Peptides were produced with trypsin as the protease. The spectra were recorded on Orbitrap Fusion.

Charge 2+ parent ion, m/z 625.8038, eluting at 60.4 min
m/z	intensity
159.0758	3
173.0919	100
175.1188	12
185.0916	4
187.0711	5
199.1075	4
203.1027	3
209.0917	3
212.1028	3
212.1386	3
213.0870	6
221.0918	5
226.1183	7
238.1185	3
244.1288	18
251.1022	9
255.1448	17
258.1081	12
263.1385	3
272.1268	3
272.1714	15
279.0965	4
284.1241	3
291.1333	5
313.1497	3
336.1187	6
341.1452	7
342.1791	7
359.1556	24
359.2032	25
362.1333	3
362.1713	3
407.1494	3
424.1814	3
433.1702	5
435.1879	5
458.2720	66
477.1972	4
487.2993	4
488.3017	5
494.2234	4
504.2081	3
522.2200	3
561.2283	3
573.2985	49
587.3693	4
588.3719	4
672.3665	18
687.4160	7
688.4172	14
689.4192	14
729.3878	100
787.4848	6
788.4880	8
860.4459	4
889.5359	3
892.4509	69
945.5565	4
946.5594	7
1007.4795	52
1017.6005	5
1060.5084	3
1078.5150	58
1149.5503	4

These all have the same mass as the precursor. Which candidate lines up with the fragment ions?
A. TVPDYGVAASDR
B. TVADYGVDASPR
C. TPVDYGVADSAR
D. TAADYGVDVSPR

Option D, TAADYGVDVSPR.

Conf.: near certain
Marked peaks:
175.1188	y1
272.1714	y2
359.2032	y3
458.2720	y4
573.2985	y5
672.3665	y6
729.3878	y7
892.4509	y8
1007.4795	y9
1078.5150	y10
1149.5503	y11
173.0919	b2
244.1288	b3
359.1556	b4
522.2200	b5
255.1448	y2-NH3
342.1791	y3-NH3
1060.5084	y10-H2O
226.1183	b3-H2O
341.1452	b4-H2O
504.2081	b5-H2O
561.2283	b6-H2O
494.2234	a5
159.0758	int(AD-CO)
185.0916	int(SP)
187.0711	int(AD)
221.0918	int(YG)
251.1022	int(DY-CO)
258.1081	int(AAD)
279.0965	int(DY)
336.1187	int(DYG)
435.1879	int(DYGV)